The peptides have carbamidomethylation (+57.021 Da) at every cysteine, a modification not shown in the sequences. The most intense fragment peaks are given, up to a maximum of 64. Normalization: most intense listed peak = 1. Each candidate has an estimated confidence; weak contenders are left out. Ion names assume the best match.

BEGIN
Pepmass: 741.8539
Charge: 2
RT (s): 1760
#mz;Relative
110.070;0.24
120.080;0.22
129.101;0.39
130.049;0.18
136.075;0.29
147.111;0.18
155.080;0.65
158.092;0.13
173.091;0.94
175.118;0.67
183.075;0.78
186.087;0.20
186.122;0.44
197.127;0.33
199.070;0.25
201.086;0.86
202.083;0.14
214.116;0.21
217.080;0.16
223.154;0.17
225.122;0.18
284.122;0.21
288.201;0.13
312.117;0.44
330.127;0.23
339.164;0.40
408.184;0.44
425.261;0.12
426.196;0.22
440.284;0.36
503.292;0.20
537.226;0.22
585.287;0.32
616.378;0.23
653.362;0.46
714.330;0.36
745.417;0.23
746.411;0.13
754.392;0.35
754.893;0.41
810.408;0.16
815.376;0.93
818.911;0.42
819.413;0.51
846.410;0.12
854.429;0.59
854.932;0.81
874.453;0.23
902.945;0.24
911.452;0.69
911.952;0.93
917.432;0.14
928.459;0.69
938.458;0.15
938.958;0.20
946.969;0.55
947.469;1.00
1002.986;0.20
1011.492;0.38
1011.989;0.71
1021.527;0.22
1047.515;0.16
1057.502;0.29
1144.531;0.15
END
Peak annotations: 175.118 y_1 +R, 288.201 y_2 +I, 425.261 y_3 +H, 585.287 y_4 +C, 714.330 y_5 +E, 815.376 y_6 +T, 928.459 y_7 +L, 1057.502 y_8 +E, 1144.531 y_9 +S, 225.122 b_2 +(pyro)-QI, 339.164 b_3 +N, 426.196 b_4 +S, 158.092 y_1-NH3, 408.184 b_4-H2O, 537.226 b_5-H2O, 197.127 a_2, 110.070 immonium H
Match: (pyro)-QINSELTECHIR
Reliability: 0.99
Alternatives: -
Mods: cyclisation to pyroglutamate on the N-terminus; Monoisotopic mass: 1481.6933 Da; Error: -0.0 ppm; Explained intensity: 25%; Backbone bonds with an ion: 10 of 11; Precursor neutral mass: 1481.693 Da; Residues whose order the peaks leave open: Q1-I2

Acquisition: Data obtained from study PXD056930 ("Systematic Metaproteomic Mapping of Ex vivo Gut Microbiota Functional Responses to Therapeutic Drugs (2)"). Sample details: organism: human gut metagenome; material: feces (ex vivo cultured gut microbiota). Proteins were cut into peptides with trypsin. The peptide ions were fragmented by HCD; the mass spectrometer was Orbitrap Exploris 480.